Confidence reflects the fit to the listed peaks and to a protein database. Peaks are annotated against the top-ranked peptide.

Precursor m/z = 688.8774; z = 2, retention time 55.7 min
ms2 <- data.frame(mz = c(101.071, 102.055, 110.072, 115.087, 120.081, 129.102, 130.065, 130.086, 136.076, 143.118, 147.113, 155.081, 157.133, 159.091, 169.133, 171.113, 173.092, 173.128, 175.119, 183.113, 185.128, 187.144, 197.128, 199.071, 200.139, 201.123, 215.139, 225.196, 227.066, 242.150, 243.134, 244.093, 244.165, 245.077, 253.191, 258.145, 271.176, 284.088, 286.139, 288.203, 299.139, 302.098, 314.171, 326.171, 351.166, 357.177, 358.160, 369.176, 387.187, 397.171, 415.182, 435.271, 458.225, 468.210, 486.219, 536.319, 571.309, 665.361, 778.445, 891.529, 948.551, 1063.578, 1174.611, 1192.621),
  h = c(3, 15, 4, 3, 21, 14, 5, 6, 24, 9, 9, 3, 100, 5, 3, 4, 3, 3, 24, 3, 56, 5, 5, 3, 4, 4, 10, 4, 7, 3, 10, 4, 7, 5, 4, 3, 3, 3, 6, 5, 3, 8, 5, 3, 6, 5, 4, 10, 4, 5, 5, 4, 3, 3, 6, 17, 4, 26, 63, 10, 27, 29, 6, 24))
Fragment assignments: [(175.119, "y1 +R"), (288.203, "y2 +I"), (435.271, "y3 +F"), (536.319, "y4 +T"), (665.361, "y5 +E"), (778.445, "y6 +I"), (891.529, "y7 +I"), (948.551, "y8 +G"), (1063.578, "y9 +D"), (1192.621, "y10 +E"), (185.128, "b2 +AL"), (314.171, "b3 +E"), (486.219, "b5 +DG"), (271.176, "y2-NH3"), (1174.611, "y10-H2O"), (468.210, "b5-H2O"), (157.133, "a2"), (458.225, "a5"), (143.118, "internal-GI-CO"), (171.113, "internal-GI"), (215.139, "internal-LE-CO"), (227.066, "internal-ED-H2O"), (243.134, "internal-LE"), (245.077, "internal-ED"), (284.088, "internal-EDG-H2O"), (286.139, "internal-DGI"), (302.098, "internal-EDG"), (358.160, "internal-LED"), (415.182, "internal-LEDG"), (102.055, "E immonium"), (120.081, "F immonium")]
Putative peptide: ALEDGIIETFIR
Probability correct: 99%
Chemical formula: C62H101N15O20
Precursor error: +4.0 ppm
Backbone bonds with an ion: 10 of 11
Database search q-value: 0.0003
Stretches of unproven order: A1-L2

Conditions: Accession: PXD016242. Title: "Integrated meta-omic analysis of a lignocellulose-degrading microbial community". Sample details: organism: SEM1b microbial consortium (Ruminiclostridium thermocellum, Coprothermobacter proteolyticus, Methanothermobacter thermautotrophicus and others); material: cells from culture; medium: spruce cellulose medium; time: 23 h. Protease for the digest: trypsin. Fragmentation was carried out by HCD, with Q Exactive as the instrument.